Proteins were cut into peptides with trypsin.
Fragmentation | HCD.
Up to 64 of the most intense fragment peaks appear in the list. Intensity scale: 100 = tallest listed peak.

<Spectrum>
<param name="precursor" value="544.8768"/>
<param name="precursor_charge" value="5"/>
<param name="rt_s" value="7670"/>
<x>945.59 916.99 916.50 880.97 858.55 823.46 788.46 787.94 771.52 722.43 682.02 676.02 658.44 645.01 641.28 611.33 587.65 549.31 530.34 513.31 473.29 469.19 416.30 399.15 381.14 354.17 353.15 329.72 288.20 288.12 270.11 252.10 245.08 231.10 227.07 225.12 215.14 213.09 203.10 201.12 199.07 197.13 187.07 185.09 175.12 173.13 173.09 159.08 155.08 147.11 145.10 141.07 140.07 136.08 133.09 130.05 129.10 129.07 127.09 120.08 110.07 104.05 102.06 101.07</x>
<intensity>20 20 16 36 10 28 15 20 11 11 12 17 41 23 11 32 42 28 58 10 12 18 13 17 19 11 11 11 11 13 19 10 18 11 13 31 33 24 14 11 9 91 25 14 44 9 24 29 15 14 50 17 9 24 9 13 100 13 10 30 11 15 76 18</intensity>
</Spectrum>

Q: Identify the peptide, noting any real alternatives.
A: ELEDATETADAMNREVSSLKNKLR
P(correct): 99%

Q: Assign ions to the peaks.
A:
102.06 a1
530.34 y4
145.10 int AT-CO
175.12 y1
587.65 y15+++
658.44 y5
880.97 y15++
215.14 a2
611.33 y16+++
225.12 b2-H2O
159.08 int DA-CO
549.31 y14+++
823.46 y14++
187.07 int DA
173.09 int AT
213.09 int TE-H2O
645.01 y17+++
945.59 y8
787.94 y13++
270.11 int DAT-H2O
469.19 b4-H2O
245.08 int ED
916.50 y16++
104.05 imm. M
155.08 int AT-H2O
203.10 int TE-CO
288.12 int DAT
416.30 y3
227.07 int ED-H2O
473.29 y8++
329.72 y5++
354.17 b3-H2O
722.43 y12++
231.10 int TE
641.28 b6-H2O
288.20 y2
201.12 int SL
771.52 y6
858.55 y7
513.31 y4-NH3
173.13 int SL-CO

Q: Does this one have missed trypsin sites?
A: 3 in total, after R14, K20 and K22.

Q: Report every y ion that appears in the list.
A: y1, y2, y3, y4, y5, y6, y7, y8, y12, y13, y14, y15, y16 and y17.

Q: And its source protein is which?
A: Myosin-9 (MYH9, P35579), residues 1899 to 1922.